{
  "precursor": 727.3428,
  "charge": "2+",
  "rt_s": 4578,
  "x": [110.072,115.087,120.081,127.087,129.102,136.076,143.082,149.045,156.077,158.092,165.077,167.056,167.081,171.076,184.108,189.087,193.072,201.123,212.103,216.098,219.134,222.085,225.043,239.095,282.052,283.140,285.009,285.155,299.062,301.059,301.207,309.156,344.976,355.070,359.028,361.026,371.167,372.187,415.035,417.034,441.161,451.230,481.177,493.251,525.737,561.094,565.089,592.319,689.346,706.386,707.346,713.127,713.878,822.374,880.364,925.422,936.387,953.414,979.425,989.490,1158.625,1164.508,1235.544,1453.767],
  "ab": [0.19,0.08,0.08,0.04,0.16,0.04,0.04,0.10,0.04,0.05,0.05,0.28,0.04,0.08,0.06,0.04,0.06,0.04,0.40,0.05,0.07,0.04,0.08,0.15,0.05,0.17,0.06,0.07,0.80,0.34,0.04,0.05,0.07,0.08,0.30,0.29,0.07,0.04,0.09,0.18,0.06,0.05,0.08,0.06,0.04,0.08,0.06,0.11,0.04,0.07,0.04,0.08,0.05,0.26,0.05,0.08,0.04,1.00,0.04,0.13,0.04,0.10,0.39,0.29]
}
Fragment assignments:
| m/z | ion |
|---|---|
| 219.134 | y2 |
| 285.155 | b3 |
| 493.251 | b5 |
| 592.319 | b6 |
| 707.346 | b7 |
| 822.374 | b8 |
| 953.414 | b9 |
| 525.737 | b10^2 |
| 1164.508 | b11 |
| 1235.544 | b12 |
| 201.123 | y2-18 |
| 936.387 | b9-17 |
| 158.092 | a2 |
| 925.422 | a9 |
| 283.140 | int PNA |
| 110.072 | imm H |
Interpretation: NAVAHVDDMPNALS
Probability: 99%
Formula: C60H96N18O22S
Theoretical neutral mass: 1452.6667 Da
Precursor mass error: +3.0 ppm
Share of listed intensity explained: 33%
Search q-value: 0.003
Species: Homo sapiens
Order not shown by the fragments: N1-V3, A4-H5, L13-S14

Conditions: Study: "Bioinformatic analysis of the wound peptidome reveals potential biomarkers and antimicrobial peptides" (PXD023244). Source species: Homo sapiens. Protease: none.